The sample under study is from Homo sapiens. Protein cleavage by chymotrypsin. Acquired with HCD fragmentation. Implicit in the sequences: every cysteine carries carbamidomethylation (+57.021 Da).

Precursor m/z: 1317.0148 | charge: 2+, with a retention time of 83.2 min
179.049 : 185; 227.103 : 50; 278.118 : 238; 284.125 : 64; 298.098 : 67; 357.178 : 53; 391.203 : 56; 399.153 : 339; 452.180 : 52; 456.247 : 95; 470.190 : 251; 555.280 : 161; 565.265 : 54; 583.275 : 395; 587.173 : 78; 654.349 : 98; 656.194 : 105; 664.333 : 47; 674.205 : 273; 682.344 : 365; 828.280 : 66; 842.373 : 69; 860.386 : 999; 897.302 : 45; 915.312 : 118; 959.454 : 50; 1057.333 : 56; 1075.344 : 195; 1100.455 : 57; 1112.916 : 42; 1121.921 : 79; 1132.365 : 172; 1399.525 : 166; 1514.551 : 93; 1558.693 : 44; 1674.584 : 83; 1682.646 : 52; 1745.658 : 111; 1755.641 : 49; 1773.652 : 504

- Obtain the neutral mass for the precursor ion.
  Take the m/z, subtract 1.00728, multiply what remains by 2, and you get 2632.015 Da.

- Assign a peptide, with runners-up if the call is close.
  HCECSPGSCGPGLDCVPEGDALVC (almost certain, 99%)

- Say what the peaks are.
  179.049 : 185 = y1; 227.103 : 50 = int PE; 278.118 : 238 = y2; 284.125 : 64 = int PEG; 298.098 : 67 = b2; 357.178 : 53 = int GDAL; 391.203 : 56 = y3; 399.153 : 339 = int PEGD; 452.180 : 52 = unknown; 456.247 : 95 = unknown; 470.190 : 251 = int PEGDA; 555.280 : 161 = unknown; 565.265 : 54 = unknown; 583.275 : 395 = int PEGDAL; 587.173 : 78 = b4; 654.349 : 98 = unknown; 656.194 : 105 = b5-H2O; 664.333 : 47 = unknown; 674.205 : 273 = b5; 682.344 : 365 = unknown; 828.280 : 66 = b7; 842.373 : 69 = y8-H2O; 860.386 : 999 = y8; 897.302 : 45 = b8-H2O; 915.312 : 118 = b8; 959.454 : 50 = y9; 1057.333 : 56 = b9-H2O; 1075.344 : 195 = b9; 1100.455 : 57 = unknown; 1112.916 : 42 = b21-H2O++; 1121.921 : 79 = b21++; 1132.365 : 172 = b10; 1399.525 : 166 = b13; 1514.551 : 93 = b14; 1558.693 : 44 = y15; 1674.584 : 83 = b15; 1682.646 : 52 = unknown; 1745.658 : 111 = a16; 1755.641 : 49 = b16-H2O; 1773.652 : 504 = b16

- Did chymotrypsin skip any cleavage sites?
  No cut occurred after L13 and L22, so the count is 2.

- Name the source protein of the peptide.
  Uromodulin (UMOD, P07911), residues 147 to 170.

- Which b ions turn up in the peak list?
  b2, b4, b5, b7, b8, b9, b10, b13, b14, b15, b16 and b21.